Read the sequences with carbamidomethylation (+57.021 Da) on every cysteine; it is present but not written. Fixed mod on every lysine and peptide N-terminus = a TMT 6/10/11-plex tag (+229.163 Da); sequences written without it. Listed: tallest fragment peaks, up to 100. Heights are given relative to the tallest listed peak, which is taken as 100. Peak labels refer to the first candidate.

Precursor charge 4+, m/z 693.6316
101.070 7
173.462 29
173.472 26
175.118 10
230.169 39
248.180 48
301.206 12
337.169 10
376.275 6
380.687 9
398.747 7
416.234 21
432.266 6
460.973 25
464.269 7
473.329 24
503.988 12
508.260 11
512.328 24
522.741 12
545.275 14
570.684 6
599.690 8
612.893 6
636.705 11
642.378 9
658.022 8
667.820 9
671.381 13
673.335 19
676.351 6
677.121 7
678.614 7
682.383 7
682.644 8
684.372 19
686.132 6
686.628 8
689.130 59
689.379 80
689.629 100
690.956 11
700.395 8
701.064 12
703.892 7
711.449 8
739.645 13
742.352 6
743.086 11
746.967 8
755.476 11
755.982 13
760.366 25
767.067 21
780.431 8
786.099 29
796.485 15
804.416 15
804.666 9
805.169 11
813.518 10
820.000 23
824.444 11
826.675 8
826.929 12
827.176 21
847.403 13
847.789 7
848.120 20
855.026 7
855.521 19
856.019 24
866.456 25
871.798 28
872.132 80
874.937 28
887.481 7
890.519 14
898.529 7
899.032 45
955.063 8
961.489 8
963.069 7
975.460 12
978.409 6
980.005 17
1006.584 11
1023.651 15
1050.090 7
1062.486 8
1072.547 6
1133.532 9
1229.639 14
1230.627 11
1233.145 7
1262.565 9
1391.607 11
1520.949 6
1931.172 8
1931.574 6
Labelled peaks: 101.070 Imm-Q, 230.169 whole tag, 301.206 b1, 376.275 y1, 398.747 y5-17(2+), 416.234 b2, 460.973 y8(3+), 473.329 y2, 503.988 y9(3+), 512.328 y7(2+), 545.275 b3, 570.684 y11(3+), 599.690 y12(3+), 642.378 y13(3+), 671.381 y14(3+), 673.335 b4, 689.130 parent-18(4+), 689.379 parent-17(4+), 689.629 parent-17(4+) isotope, 690.956 y8(2+), 700.395 y15(3+), 742.352 b5-18, 743.086 y16(3+), 746.967 y9-17(2+), 755.476 y9(2+), 755.982 y9(2+) isotope, 760.366 b5, 767.067 b17(3+), 786.099 y17(3+), 796.485 y5-17, 813.518 y5, 820.000 y10(2+), 824.444 y18(3+), 847.403 b6, 855.521 y11(2+), 856.019 y11(2+) isotope, 874.937 b12(2+), 890.519 y12-17(2+), 899.032 y12(2+), 963.069 y13(2+), 975.460 b7, 980.005 b14(2+), 1006.584 y14(2+), 1023.651 y7, 1050.090 y15(2+), 1062.486 b8, 1133.532 b9, 1262.565 b10, 1391.607 b11
ID: ADEQSSQSAEEKPLPSRPK [0.99]
Chemical formula: C110[13C]12H202N29[15N]3O40
Theoretical neutral mass: 2770.5070 Da
Precursor error: -3.5 ppm
Bond coverage: 15 of 18
Source protein: Chitin biosynthesis protein (CTHT_0012620, G0S177)
Location: 329-347
Protein's organism: Chaetomium thermophilum
Measured neutral mass: 2770.497 Da
Order taken from the database: P13-L14, P15-R17

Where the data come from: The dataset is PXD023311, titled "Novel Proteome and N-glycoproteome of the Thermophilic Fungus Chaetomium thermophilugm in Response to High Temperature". The analysed material came from Thermochaetoides thermophila. The sample: strain: CGMCC 3.17990; material: mycelium; medium: CCM medium; time: 3 days growth; temperature: 30, 50 and 55 °C mixed in one TMT set; fraction: 12. For digestion, trypsin was used. How were the spectra acquired? On Q Exactive Plus, using HCD.